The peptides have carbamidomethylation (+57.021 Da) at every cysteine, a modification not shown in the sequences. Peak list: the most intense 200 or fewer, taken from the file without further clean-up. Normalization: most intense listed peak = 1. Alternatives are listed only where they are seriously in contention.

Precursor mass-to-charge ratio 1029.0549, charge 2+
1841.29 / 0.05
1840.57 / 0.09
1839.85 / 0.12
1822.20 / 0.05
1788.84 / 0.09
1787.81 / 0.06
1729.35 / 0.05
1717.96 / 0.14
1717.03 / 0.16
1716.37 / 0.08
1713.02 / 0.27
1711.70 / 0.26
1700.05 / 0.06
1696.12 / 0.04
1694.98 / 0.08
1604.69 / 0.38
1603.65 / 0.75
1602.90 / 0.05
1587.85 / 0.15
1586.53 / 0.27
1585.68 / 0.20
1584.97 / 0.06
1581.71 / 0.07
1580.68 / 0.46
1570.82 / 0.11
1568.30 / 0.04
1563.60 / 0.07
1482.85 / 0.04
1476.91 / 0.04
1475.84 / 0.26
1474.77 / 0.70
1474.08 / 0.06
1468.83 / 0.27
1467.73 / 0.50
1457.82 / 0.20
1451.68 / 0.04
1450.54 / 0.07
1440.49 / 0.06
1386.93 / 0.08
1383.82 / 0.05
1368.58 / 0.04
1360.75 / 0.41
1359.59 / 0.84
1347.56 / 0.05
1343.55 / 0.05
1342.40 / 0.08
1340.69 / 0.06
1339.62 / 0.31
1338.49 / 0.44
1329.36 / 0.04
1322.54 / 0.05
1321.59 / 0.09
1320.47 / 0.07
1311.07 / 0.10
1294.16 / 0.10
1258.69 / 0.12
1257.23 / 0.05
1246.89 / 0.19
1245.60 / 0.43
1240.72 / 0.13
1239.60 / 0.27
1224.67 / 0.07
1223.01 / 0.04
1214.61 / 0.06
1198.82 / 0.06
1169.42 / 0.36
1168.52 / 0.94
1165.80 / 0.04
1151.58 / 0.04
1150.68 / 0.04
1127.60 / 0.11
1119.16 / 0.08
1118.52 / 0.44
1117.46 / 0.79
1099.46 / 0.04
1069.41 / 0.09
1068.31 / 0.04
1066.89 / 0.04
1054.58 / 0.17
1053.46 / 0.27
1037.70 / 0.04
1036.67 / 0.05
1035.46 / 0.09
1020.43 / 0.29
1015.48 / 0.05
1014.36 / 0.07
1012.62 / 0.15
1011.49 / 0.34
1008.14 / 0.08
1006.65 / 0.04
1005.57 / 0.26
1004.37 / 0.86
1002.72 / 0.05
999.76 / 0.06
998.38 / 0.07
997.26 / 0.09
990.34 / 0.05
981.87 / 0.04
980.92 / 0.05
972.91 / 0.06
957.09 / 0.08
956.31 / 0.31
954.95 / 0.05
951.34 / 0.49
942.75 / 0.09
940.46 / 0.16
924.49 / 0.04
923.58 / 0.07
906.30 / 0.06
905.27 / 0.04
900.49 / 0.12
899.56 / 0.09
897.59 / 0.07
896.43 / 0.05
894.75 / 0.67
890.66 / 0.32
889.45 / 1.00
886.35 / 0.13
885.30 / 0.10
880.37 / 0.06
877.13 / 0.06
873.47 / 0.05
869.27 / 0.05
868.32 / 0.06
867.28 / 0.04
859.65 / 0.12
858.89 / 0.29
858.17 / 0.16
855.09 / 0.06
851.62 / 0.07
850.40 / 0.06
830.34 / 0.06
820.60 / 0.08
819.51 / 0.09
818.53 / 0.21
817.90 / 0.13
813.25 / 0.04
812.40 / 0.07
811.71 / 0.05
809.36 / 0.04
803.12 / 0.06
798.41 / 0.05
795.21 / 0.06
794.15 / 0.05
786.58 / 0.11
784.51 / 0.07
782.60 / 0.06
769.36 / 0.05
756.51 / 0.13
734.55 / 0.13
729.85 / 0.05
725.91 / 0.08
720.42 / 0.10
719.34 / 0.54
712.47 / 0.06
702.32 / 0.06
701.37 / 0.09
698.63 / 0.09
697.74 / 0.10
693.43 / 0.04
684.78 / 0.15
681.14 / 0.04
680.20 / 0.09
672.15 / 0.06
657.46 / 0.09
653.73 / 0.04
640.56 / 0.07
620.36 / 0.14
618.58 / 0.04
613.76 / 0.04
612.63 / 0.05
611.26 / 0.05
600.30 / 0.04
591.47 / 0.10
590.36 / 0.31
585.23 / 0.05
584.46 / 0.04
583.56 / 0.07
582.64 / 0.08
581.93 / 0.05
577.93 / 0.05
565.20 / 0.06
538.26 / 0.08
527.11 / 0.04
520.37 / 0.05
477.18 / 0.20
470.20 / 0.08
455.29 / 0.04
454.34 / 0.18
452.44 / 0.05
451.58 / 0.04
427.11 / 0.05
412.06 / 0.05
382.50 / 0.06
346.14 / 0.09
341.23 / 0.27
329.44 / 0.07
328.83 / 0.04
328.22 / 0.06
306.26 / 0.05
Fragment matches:
346.14: y3
477.18: y4
590.36: y5
719.34: y6
818.53: y7
889.45: y8
1004.37: y9
1117.46: y10
1245.60: y11
1359.59: y12
1474.77: y13
1603.65: y14
1717.03: y15
858.89: y15²⁺
1787.81: y16
894.75: y16²⁺
951.34: y17²⁺
341.23: b4
454.34: b5
812.40: b8
940.46: b9
1053.46: b10
1168.52: b11
1239.60: b12
620.36: b12²⁺
1338.49: b13
1467.73: b14
1580.68: b15
1711.70: b16
1839.85: b17
701.37: y6-H2O
1099.46: y10-H2O
1585.68: y14-H2O
565.20: b6-H2O
795.21: b8-NH3
1035.46: b10-H2O
1151.58: b11-NH3
1321.59: b13-NH3
680.20: b7-H2O or y12²⁺
455.29: b5 13C
591.47: y5 13C
720.42: y6 13C
813.25: b8 13C
819.51: y7 13C
1054.58: b10 13C
1118.52: y10 13C
1169.42: b11 13C
1240.72: b12 13C
1322.54: b13-NH3 13C
1339.62: b13 13C
1360.75: y12 13C
1468.83: b14 13C
1475.84: y13 13C
1581.71: b15 13C
1604.69: y14 13C
1717.96: y15 13C
Best hit: GVIAIEDNKLDAVELMQAK - very high
Mods: none; Chemical formula: C89H153N23O30S; Theoretical neutral mass: 2056.0874 Da; Mass error: +3.8 ppm; Intensity explained: 59%; Cleavages seen: 16 of 18; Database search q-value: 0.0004; Measured neutral mass: 2056.095 Da; Residues whose order the peaks leave open: G1-V2, A18-K19

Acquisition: Species in the dataset: Acetobacterium wieringae and Anaerotignum neopropionicum DSM 3847. Sample details: strain: Acetobacterium wieringae strain JM + Anaerotignum neopropionicum DSM 3847; material: cell pellet; treatment: carbon monoxide with 20 mM acetate; medium: basal medium with 1 mM formate, 0.1 g/L yeast extract, 20 mM acetate, CO/N2/CO2 (50:30:20) headspace; time: day 4; extract: SDS lysate, in-gel trypsin digest; fraction: gel slice 2. Digest: trypsin. MS2 spectra: CID, acquired on LTQ Orbitrap. Expect fragment mass errors of up to 0.5 m/z.